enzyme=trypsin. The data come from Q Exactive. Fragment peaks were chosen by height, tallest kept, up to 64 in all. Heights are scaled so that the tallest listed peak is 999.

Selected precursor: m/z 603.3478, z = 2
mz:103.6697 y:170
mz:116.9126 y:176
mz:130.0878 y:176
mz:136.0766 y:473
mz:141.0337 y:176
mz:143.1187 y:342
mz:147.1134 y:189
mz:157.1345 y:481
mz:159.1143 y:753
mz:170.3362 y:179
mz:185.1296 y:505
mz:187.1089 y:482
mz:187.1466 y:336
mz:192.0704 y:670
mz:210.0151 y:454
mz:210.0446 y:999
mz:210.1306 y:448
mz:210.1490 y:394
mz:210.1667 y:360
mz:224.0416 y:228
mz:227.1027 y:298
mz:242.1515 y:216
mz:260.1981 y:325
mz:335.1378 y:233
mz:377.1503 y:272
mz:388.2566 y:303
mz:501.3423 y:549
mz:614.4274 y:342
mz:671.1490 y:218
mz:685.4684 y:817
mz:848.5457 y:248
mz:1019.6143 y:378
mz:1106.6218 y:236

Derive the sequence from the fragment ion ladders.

Precursor: m/z 603.3478; charge: 2+; neutral mass: 1204.681 Da.

y series (read from the C-terminus; start 19.018, water plus a proton):
y1 147.1134: +128.0956 = K
y2 260.1981: +113.0847 = L/I
y3 388.2566: +128.0585 = Q
y4 501.3423: +113.0857 = L/I
y5 614.4274: +113.0851 = L/I
y6 685.4684: +71.0410 = A
y ion 1106.6218: +421.1534 = a gap that this step does not resolve
From the final y ion to the whole peptide (MH+): 99.07 = V

Sequence with mass gaps: V[gap 421.1534]ALLQLK. Leu and Ile weigh the same, so both are written L.

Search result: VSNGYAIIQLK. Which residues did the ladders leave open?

The gap of 421.1534 is SNGY, calculated 421.160.
Whole peptide: calculated 1204.682 Da, measured 1204.681.

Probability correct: 0.99
Labelled peaks:
y1-NH3: 130.0878
Imm-Y: 136.0766
y1: 147.1134
a2: 159.1143
b2: 187.1089
y2: 260.1981
int. NGY: 335.1378
y3: 388.2566
y4: 501.3423
y5: 614.4274
y6: 685.4684
y10: 1106.6218